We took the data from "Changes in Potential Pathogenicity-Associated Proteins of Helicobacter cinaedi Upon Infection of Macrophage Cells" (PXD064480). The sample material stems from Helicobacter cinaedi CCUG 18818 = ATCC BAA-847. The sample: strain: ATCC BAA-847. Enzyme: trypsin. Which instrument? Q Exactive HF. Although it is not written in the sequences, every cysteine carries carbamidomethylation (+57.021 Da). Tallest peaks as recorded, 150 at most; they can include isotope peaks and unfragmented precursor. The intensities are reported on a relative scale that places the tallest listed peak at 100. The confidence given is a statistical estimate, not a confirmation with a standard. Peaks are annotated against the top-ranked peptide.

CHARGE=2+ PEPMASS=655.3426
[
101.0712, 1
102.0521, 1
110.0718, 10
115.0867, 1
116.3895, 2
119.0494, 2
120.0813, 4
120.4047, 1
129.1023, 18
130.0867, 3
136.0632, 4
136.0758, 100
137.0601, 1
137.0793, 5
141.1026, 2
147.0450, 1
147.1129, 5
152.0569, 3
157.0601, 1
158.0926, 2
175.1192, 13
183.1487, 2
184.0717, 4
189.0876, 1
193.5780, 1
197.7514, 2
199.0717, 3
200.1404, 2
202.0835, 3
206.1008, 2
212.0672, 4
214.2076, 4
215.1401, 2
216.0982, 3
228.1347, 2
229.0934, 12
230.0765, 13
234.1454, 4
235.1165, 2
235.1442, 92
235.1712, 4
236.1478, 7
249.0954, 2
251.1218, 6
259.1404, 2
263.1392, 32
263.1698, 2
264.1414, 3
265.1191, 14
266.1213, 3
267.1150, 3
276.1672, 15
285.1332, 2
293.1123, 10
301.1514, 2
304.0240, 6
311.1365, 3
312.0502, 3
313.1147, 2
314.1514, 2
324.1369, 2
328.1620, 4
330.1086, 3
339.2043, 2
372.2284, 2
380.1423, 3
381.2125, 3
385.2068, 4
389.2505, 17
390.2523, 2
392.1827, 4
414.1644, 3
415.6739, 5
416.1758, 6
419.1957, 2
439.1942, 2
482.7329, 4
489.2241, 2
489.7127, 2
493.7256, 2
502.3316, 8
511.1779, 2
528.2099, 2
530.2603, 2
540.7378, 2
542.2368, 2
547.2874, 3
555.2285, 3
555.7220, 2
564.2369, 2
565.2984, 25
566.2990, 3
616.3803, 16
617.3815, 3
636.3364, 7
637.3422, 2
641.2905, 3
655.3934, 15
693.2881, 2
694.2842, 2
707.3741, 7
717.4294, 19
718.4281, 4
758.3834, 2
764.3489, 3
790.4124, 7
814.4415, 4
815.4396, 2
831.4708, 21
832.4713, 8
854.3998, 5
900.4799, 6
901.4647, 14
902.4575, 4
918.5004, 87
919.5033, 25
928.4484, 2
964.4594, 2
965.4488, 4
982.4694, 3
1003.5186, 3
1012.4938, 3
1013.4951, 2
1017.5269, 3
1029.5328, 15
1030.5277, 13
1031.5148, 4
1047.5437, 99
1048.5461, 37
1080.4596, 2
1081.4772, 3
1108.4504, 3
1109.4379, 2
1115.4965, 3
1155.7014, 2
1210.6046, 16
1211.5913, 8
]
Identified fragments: 175.1192 is y1+ +R | 276.1672 is y2+ +T | 389.2505 is y3+ +L | 502.3316 is y4+ +I | 616.3803 is y5+ +N | 717.4294 is y6+ +T | 831.4708 is y7+ +N | 918.5004 is y8+ +S | 1047.5437 is y9+ +E | 1210.6046 is y10+ +Y | 263.1392 is b2+ +VY | 392.1827 is b3+ +E | 158.0926 is y1-NH3+ | 259.1404 is y2-NH3+ | 372.2284 is y3-NH3+ | 814.4415 is y7-NH3+ | 901.4647 is y8-NH3+ | 1029.5328 is y9-H2O+ | 235.1442 is a2+ | 184.0717 is internal SN-H2O | 200.1404 is internal NI-CO | 202.0835 is internal SN | 215.1401 is internal LT | 216.0982 is internal NT | 228.1347 is internal NI | 265.1191 is internal YE-CO | 293.1123 is internal YE | 136.0758 is immonium Y | 137.0793 is immonium Y M+1 | 236.1478 is a2+ M+1 | 264.1414 is b2+ M+1 | 266.1213 is internal YE-CO M+1 | 390.2523 is y3+ M+1 | 617.3815 is y5+ M+1 | 718.4281 is y6+ M+1 | 815.4396 is y7-NH3+ M+1 | 832.4713 is y7+ M+1 | 919.5033 is y8+ M+1 | 1030.5277 is y9-H2O+ M+1 | 1048.5461 is y9+ M+1
Putative peptide: VYESNTNILTR, 0.99
PTMs: none; Elemental formula: C56H92N16O20; Calculated monoisotopic mass: 1308.6674 Da; Intensity explained: 67%; Neutral mass: 1308.671 Da; Residues the ladder does not order: none